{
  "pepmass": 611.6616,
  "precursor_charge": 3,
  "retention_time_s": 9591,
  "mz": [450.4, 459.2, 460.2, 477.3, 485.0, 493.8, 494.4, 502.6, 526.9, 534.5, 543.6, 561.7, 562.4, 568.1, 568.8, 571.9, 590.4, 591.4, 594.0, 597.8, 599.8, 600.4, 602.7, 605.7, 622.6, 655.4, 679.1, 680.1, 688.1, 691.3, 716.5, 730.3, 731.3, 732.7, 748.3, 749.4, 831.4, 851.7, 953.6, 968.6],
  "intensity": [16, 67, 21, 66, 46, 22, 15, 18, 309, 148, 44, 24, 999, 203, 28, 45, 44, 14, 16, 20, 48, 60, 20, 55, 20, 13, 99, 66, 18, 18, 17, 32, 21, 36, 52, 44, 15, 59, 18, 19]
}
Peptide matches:
#1 [+229.1629]-GILAADESVGTMGNRL [fairly high]
Formula: C74[13C]4H134N21[15N]O26S
Monoisotopic mass: 1831.9665 Da
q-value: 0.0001
Precursor neutral mass: 1831.963 Da
Peptide ends: one end was not made by the enzyme
Order taken from the database: G1-S8, T11-M12, G13-R15
Assigned peaks:
m/z 459.2: y4
m/z 748.3: y7
m/z 493.8: b8^2
m/z 571.9: b10^2
m/z 851.7: b15^2
m/z 730.3: y7-H2O
m/z 534.5: b9-H2O^2
m/z 679.1: b12-H2O^2
m/z 460.2: y4+i

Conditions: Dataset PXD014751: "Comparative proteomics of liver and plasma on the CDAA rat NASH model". The sample derives from Rattus norvegicus. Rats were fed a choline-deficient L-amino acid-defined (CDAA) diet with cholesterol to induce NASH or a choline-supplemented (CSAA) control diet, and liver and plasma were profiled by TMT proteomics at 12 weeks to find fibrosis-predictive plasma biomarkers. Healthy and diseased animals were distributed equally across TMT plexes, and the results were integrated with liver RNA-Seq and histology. Conditions of this sample: strain: Han Wistar (RjHan:WI); time: 12 weeks on diet; diet: CDAA and CSAA animals mixed in one TMT plex. The proteins had been digested by trypsin. Precursors were fragmented using CID; instrument: Orbitrap Fusion Lumos. Fragments were measured at unit resolution, so match them within 0.5 m/z.